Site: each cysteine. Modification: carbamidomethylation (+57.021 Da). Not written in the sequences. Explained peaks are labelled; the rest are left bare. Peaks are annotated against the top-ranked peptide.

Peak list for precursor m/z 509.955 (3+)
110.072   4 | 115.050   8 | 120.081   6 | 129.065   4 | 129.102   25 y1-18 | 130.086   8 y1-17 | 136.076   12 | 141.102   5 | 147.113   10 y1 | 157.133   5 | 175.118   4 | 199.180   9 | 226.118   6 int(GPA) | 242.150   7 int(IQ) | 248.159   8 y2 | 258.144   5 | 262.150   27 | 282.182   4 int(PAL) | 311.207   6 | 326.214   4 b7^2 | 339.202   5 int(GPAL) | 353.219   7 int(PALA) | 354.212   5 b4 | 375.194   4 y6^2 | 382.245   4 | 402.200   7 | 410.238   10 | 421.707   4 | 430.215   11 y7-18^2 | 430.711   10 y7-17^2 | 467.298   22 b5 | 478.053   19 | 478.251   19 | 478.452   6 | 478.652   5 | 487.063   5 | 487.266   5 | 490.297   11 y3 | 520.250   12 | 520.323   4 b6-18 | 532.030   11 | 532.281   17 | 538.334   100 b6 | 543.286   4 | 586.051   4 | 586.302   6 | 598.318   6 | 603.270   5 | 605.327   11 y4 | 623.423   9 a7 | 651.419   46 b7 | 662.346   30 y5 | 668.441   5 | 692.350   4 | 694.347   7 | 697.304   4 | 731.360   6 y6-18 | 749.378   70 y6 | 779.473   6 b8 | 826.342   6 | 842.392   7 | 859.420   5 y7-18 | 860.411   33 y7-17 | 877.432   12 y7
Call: KGPALAIQSGDK[+114.0429]TK
Estimated probability: 0.99
Intensity explained: 63% | Backbone bonds with an ion: 10 of 13 | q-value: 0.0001 | Residues whose order the peaks leave open: K1-A4

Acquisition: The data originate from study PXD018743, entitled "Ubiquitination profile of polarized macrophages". Material from Mus musculus was analysed. Urea lysis, DTT reduction, iodoacetamide alkylation, trypsin digestion, C18 desalting, K-ε-GG antibody enrichment (PTMScan); nanoLC on 30 cm C18 column, Q Exactive Plus data-dependent top 10, positive mode. Proteins were digested with trypsin. Method used for fragmentation: HCD.